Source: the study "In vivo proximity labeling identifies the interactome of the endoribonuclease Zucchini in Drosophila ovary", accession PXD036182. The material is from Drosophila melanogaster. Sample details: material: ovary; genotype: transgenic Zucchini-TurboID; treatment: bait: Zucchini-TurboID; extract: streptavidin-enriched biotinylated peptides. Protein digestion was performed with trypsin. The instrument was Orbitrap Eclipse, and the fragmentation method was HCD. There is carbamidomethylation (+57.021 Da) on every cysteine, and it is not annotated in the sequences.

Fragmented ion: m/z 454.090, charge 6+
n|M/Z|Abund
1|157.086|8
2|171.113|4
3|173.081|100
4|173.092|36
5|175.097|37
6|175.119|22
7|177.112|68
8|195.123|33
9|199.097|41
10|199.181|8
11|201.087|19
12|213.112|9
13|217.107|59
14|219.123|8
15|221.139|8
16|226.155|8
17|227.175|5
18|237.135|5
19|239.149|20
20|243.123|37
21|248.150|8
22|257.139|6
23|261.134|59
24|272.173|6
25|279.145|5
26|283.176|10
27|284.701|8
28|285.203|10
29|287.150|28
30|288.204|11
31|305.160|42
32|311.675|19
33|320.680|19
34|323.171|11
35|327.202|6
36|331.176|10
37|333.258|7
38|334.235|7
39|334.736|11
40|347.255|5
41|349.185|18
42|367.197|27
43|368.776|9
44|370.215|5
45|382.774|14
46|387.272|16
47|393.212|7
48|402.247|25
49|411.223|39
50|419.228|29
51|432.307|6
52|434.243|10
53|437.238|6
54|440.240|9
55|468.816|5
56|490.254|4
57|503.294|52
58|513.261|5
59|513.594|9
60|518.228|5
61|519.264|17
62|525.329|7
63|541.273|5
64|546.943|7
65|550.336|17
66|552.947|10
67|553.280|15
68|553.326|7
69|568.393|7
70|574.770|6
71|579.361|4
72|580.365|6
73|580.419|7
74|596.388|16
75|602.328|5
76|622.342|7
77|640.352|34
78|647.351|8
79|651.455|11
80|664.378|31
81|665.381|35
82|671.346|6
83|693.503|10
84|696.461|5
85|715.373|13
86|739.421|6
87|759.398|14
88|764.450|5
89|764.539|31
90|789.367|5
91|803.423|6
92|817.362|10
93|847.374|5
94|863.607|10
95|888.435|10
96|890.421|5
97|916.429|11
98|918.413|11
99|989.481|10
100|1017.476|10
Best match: AEPKKLLIAVTSDRGLCGAVHTGVAR (prob. 0.90)
Modified residues: only the fixed ones
Intensity explained: 19%
Measured neutral mass: 2718.496 Da
Ions assigned: y1 (175.119), y4 (402.247), y5 (503.294), y6 (640.352), y6^2+ (320.680), y7 (739.421), y7^2+ (370.215), y9^2+ (434.243), y14^3+ (490.254), y15^3+ (519.264), y16^3+ (552.947), b2 (201.087), y6-H2O (622.342), y6-H2O^2+ (311.675), a2 (173.092), y16^3+ M+1 (553.280)
Likely co-fragmented peptide: KRPTLVNYVLR/3 at m/z 453.61, with b2 (285.203), y2 (288.204), y3 (387.272), y4 (550.336), b5 (596.388), y5 (664.378)